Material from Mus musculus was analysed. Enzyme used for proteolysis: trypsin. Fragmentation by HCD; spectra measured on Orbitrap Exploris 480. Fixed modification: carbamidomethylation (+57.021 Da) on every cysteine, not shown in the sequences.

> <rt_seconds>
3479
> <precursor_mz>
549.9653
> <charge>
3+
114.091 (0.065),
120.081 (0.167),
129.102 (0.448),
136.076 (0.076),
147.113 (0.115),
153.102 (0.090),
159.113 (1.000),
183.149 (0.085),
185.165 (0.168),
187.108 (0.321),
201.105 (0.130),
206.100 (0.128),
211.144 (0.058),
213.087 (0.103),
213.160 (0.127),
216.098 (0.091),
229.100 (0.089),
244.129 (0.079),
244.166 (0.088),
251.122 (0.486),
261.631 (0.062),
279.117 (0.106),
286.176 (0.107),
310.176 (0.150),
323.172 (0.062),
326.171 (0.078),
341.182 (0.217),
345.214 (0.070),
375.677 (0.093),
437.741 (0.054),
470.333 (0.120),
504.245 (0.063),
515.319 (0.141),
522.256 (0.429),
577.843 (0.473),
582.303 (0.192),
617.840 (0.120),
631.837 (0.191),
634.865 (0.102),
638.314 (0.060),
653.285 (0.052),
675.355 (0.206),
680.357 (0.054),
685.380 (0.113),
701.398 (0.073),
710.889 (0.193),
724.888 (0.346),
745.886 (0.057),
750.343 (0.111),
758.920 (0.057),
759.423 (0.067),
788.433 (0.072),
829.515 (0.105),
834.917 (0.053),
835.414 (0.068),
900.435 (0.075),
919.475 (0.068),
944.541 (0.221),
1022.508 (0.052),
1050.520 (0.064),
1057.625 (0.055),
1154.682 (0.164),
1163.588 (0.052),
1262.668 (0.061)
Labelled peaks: Imm-F (120.08), y1-H2O (129.10), y1 (147.11), a2 (251.12), b2 (279.12), int(PLD) (326.17), y4 (470.33), y11^2+ (577.84), y12^2+ (634.87), y14^2+ (758.92), y14^2+ M+1 (759.42), y8 (829.52), y9 (944.54), y10 (1057.63), y11 (1154.68)
Matches:
  MFTNPLDSSGKPLLK: confident
Modified residues: none; Formula: C74H122N18O22S; Calculated monoisotopic mass: 1646.8702 Da; Precursor mass error: +2.4 ppm; Cleavages seen: 9 of 14; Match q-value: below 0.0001; Species: Mus musculus; Precursor neutral mass: 1646.874 Da; Residues whose order the peaks leave open: S8-K11, P12-L14